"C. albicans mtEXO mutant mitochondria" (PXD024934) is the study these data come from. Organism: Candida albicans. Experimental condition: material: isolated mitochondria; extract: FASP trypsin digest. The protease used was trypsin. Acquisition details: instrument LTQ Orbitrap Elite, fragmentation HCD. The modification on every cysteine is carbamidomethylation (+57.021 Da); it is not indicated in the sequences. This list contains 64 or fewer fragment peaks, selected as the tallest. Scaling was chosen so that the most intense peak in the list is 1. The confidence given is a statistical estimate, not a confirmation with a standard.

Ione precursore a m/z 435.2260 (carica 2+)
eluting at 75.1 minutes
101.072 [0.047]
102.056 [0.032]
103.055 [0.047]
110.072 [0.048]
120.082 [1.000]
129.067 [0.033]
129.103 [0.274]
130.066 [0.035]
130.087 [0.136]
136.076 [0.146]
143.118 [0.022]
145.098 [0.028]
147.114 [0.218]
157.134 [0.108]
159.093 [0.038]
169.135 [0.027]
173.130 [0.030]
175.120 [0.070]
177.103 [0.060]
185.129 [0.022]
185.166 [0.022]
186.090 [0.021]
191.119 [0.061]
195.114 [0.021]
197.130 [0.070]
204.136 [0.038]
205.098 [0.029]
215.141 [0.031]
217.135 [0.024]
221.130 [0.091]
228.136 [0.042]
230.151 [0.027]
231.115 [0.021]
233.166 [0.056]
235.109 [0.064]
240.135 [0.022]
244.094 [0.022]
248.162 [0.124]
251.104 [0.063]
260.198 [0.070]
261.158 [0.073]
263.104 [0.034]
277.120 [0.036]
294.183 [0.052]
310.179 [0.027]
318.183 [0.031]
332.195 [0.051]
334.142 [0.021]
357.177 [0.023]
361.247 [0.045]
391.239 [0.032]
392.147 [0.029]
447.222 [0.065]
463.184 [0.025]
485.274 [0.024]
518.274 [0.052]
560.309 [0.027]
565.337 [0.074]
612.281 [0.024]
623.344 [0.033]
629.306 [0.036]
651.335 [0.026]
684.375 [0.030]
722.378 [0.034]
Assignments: 147.114 -> y(1)+ +K, 260.198 -> y(2)+ +I, 651.335 -> y(5)+ +DFE, 722.378 -> y(6)+ +A, 334.142 -> b(3)+ +FAD, 129.103 -> y(1)-H2O+, 130.087 -> y(1)-NH3+, 191.119 -> a(2)+, 392.147 -> DFE internal, 463.184 -> ADFE internal, 102.056 -> imm E, 120.082 -> imm F
Peptide call: FADFEIK
Probability: 95%
Calculated mass: 868.4331 Da | Error: +5.0 ppm | Share of listed intensity explained: 45% | Bonds covered: 5 of 6 | Organism: Candida albicans | Precursor neutral mass: 868.437 Da | Order taken from the database: F4-E5